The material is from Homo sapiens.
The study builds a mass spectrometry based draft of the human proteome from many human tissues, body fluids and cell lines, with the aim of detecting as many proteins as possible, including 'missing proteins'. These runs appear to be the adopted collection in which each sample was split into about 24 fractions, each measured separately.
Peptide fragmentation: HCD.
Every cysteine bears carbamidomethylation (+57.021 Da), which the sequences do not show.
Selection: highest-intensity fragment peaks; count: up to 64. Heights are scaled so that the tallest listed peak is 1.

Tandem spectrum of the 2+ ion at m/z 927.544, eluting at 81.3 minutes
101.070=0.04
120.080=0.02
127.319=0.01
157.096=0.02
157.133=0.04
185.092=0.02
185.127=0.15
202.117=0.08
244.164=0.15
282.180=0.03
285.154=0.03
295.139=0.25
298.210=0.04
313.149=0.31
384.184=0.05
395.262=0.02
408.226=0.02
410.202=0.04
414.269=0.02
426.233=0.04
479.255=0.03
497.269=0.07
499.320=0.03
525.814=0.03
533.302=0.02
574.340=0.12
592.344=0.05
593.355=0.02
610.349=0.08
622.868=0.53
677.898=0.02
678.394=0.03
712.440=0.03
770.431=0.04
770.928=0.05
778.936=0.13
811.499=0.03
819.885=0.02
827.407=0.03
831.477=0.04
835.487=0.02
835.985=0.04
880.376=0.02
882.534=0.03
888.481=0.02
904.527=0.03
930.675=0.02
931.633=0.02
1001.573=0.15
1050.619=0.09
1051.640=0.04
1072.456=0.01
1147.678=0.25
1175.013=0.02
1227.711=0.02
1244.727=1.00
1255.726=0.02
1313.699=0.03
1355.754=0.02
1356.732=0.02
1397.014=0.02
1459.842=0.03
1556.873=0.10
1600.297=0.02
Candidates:
* ALLPSQPPPAAVNALGLPK | high, 99%
Formula: C86H144N22O23
Explained intensity: 79%
Bonds covered: 10 of 18
Source protein: Palladin (PALLD, Q8WX93)
Position in protein: 856-874
Protein's organism: Homo sapiens
Marked peaks:
y2: 244.16
y4: 414.27
y8: 811.50
y9: 882.53
y11: 1050.62
y11²⁺: 525.81
y12: 1147.68
y12²⁺: 574.34
y13: 1244.73
y13²⁺: 622.87
y16: 1556.87
y16²⁺: 778.94
y17²⁺: 835.49
b2: 185.13
b3: 298.21
b4: 395.26
b6: 610.35
y13-NH3: 1227.71
y14-NH3: 1355.75
y16-NH3²⁺: 770.43
b6-H2O: 592.34
a2: 157.13
int PS-CO: 157.10
int PS: 185.09
int AVN: 285.15
int PSQ-H2O: 295.14
int PSQ: 313.15
int PSQP: 410.20
int LPSQ: 426.23
int PPPAAV: 533.30
Q immonium: 101.07
y16-NH3²⁺ 13C: 770.93
y17²⁺ 13C: 835.99